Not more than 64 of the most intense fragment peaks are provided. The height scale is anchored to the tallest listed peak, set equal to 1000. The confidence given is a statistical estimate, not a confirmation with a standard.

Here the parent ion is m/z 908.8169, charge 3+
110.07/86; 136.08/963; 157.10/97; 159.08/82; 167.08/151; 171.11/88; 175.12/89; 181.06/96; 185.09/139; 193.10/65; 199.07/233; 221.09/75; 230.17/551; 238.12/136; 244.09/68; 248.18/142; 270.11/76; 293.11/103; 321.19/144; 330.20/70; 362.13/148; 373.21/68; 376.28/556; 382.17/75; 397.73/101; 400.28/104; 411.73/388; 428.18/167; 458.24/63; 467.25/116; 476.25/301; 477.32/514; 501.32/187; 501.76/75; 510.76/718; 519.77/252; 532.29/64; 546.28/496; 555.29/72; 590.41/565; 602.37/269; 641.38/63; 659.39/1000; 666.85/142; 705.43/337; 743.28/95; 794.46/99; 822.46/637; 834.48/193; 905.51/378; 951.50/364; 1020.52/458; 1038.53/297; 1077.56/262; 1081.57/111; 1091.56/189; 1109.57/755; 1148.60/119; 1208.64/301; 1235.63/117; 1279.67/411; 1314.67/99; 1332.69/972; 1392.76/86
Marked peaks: y(1) +K(+229.16) at 376.28 | y(2) +T at 477.32 | y(3) +L at 590.41 | y(4) +D at 705.43 | y(5) +E at 834.48 | y(6) +A at 905.51 | y(8) +GD at 1077.56 | y(9) +A at 1148.60 | y(10) +S at 1235.63 | y(11) +P at 1332.69 | y(11)^2+ at 666.85 | b(2) +(+229.16)-GL at 400.28 | b(3) +T at 501.32 | b(4) +T at 602.37 | b(5) +G at 659.39 | b(6) +Y at 822.46 | b(7) +E at 951.50 | b(8) +S at 1038.53 | b(9) +A at 1109.57 | b(10) +V at 1208.64 | b(11) +A at 1279.67 | b(12) +I at 1392.76 | y(11)-H2O at 1314.67 | b(5)-H2O at 641.38 | b(9)-H2O at 1091.56 | a(6) at 794.46 | a(9) at 1081.57 | int PS-CO at 157.10 | int TG at 159.08 | int PS-H2O at 167.08 | int AV at 171.11 | int PS at 185.09 | int GY-CO at 193.10 | int GY at 221.09 | int AGD at 244.09 | int YE at 293.11 | int LTTG at 373.21 | int PSAGD at 428.18 | imm. Y at 136.08 | whole tag at 230.17
Candidates:
#1 (+229.16)-GLTTGYESAVAIPSAGDAEDLTK(+229.16) (firm)
Elemental formula: C113[13C]8H196N26[15N]2O42
Calculated monoisotopic mass: 2723.4271 Da
Precursor mass error: +0.6 ppm
Matched intensity: 72%
Backbone bonds with an ion: 20 of 22
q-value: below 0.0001
From protein: Photosystem II extrinsic protein O (psbO, P11472)
Position in protein: 191-213
Measured neutral mass: 2723.429 Da

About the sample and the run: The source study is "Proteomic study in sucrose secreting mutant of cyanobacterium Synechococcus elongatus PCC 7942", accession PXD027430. The specimen is from Synechococcus elongatus PCC 7942 = FACHB-805. Conditions of this sample: strain: PCC 7942. Protease: trypsin. Instrument of acquisition: Q Exactive HF.